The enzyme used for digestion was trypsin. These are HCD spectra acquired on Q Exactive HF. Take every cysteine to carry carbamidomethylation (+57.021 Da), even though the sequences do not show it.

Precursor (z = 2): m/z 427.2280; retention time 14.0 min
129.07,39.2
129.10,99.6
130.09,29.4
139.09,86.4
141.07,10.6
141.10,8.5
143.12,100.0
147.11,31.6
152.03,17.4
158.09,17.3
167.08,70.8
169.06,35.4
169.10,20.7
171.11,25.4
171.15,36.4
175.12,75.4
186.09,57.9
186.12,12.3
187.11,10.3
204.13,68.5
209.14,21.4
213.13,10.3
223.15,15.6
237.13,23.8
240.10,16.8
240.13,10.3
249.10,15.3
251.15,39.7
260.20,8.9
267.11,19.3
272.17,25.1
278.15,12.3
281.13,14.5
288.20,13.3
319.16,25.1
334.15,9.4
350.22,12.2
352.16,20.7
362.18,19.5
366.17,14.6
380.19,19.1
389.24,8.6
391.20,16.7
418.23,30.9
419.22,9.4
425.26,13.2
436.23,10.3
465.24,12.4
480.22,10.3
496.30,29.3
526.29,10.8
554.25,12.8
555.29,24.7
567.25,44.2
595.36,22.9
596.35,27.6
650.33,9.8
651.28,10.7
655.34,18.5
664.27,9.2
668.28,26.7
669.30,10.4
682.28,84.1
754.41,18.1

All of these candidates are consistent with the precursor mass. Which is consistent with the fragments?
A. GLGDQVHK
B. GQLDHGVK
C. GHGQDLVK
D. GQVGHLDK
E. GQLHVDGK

Candidate E: GQLHVDGK. Matches (b and y ions) = 2 for A, 4 for B, 1 for C, 2 for D and 9 for E.

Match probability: 99%
Peak annotations: 147.11 = y1, 204.13 = y2, 319.16 = y3, 418.23 = y4, 555.29 = y5, 278.15 = y5^2+, 186.09 = b2, 436.23 = b4, 650.33 = b6, 129.10 = y1-18, 130.09 = y1-17, 186.12 = y2-18, 187.11 = y2-17, 169.06 = b2-17, 158.09 = a2, 350.22 = internal-LHV, 352.16 = internal-HVD
Apparently also in the isolation window: VVEHLEK (2+, m/z 427.24): 389.24 = y3, 526.29 = y4, 655.34 = y5, 754.41 = y6